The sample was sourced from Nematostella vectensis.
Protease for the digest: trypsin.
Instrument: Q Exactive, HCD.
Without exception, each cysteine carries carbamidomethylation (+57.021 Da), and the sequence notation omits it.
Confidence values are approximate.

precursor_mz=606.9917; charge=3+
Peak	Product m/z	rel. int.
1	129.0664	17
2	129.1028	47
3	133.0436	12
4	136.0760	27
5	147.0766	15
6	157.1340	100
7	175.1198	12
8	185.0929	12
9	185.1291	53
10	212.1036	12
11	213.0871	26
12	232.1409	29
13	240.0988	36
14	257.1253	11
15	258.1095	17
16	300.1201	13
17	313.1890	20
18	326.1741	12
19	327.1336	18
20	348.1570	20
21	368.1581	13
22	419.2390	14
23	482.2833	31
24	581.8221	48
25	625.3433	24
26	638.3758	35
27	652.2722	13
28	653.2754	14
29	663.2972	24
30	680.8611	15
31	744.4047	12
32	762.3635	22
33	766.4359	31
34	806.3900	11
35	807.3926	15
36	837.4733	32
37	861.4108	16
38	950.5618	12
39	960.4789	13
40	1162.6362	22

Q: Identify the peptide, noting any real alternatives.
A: {"AIEQQSPDIAQGVHIGR": "99%"}

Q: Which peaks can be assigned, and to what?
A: y1 = 175.12, y2 = 232.14, y4 = 482.28, y6 = 638.38, y7 = 766.44, y8 = 837.47, y8(2+) = 419.24, y9 = 950.56, y11 = 1162.64, y11(2+) = 581.82, y12(2+) = 625.34, b2 = 185.13, y13-NH3(2+) = 680.86, a2 = 157.13, int(SP) = 185.09, int(PD) = 213.09, int(EQ-H2O) = 240.10, int(QQ) = 257.13, int(EQ) = 258.11, int(SPD) = 300.12, int(IAQ) = 313.19, int(PDI) = 326.17

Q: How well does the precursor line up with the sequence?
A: We calculate m/z 606.9867, so the error is +8.2 ppm.